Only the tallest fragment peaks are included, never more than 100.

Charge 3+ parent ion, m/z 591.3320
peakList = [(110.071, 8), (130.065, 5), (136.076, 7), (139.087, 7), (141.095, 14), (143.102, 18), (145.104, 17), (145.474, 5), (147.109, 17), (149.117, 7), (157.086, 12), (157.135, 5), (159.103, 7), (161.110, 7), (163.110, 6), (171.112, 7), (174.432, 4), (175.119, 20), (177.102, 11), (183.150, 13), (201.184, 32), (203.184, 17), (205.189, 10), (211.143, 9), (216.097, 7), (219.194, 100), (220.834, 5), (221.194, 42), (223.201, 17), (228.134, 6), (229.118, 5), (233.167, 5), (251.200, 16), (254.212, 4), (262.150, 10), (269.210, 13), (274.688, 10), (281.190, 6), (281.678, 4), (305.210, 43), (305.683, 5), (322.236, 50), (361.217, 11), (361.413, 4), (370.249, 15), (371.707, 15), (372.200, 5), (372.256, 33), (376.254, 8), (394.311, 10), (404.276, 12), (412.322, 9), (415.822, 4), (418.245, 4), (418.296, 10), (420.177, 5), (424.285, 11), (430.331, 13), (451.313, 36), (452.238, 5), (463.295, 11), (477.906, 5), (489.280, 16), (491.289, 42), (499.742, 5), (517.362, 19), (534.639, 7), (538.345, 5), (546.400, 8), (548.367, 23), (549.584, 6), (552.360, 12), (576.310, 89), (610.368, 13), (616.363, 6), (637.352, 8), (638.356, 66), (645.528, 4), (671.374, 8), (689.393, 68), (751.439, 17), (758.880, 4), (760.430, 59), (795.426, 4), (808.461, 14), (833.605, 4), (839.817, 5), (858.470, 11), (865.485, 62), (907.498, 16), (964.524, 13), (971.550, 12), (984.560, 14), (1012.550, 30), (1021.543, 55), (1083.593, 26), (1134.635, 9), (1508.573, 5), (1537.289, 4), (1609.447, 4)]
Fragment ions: 175.119: y1+, 262.150: y2+, 361.217: y3+, 489.280: y4+, 576.310: y5+, 689.393: y6+, 760.430: y7+, 907.498: y8+, 964.524: y9+, 1021.543: y10+, 1134.635: y11+, 491.289: b1+, 638.356: b2+, 751.439: b3+, 808.461: b4+, 865.485: b5+, 1012.550: b6+, 1083.593: b7+, 671.374: y6-H2O+, 371.707: y7-H2O++, 372.200: y7-NH3++, 463.295: a1+, 610.368: a2+, 984.560: a6+, 171.112: int LG, 216.097: int SQ, 228.134: int QV, 305.210: whole tag
Proposed peptide: (+304.21)-WFLGGFALSQVSR [99%]
Explained intensity: 47%; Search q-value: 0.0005; From protein: Ferric reductase (FRE3, B7G812); Position in protein: 112-124; Measured neutral mass: 1770.974 Da; Order taken from the database: none

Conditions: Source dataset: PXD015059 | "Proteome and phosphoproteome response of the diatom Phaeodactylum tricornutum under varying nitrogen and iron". The sample was obtained from Phaeodactylum tricornutum. Recorded for this sample: material: cells. The peptides come from proteins digested with trypsin. Tandem mass spectra were obtained on LTQ Orbitrap Velos.